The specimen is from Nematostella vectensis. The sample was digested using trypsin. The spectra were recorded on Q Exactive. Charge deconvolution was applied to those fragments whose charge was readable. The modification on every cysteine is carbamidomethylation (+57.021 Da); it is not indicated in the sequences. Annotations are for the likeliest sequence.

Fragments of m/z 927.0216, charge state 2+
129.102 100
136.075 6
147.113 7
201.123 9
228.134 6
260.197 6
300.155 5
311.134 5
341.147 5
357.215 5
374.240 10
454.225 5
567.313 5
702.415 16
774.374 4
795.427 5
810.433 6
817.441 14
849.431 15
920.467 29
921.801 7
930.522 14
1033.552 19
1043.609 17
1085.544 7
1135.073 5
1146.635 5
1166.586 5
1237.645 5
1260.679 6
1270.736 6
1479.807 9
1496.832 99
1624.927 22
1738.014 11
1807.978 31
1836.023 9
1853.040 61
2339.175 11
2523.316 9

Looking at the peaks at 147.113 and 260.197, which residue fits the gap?
Observed difference: 113.084. Matching residue: leucine or isoleucine (L/I). Residue mass: 113.084.

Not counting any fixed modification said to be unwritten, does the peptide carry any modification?
None.

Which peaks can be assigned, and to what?
y1-H2O 129.102
y13 1496.832
precursor 1853.040
y14 1624.927
y9 1043.609
y6 702.415
y7 817.441
y8 930.522
y15 1738.014
y3 374.240
b13 1479.807
a2 201.123
y1 147.113
b7 810.433
y11 1270.736
y2 260.197
int. NL 228.134
int. PEN 341.147
b10-H2O 2+ 567.313
b3 357.215

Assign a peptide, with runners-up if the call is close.
DLKPENLLLDSQLNIK, 99%

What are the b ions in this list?
b3, b7 and b13.

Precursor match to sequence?
The expected m/z is 927.0226, making the error -1.0 ppm.